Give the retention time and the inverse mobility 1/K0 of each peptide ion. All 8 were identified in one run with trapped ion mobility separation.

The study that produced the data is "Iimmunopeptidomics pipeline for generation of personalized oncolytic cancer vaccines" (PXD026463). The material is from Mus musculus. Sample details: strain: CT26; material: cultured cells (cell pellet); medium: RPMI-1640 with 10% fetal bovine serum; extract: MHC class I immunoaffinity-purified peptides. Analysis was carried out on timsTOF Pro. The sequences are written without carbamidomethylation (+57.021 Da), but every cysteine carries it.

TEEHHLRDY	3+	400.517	9.0	0.714
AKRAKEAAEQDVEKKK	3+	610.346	0.9	0.898
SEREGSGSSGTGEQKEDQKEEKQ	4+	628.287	0.3	0.890
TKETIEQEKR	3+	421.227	0.9	0.767
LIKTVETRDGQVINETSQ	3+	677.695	10.3	0.885
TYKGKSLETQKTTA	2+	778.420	3.8	1.037
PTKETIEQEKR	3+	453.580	9.8	0.786
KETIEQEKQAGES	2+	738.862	3.8	1.023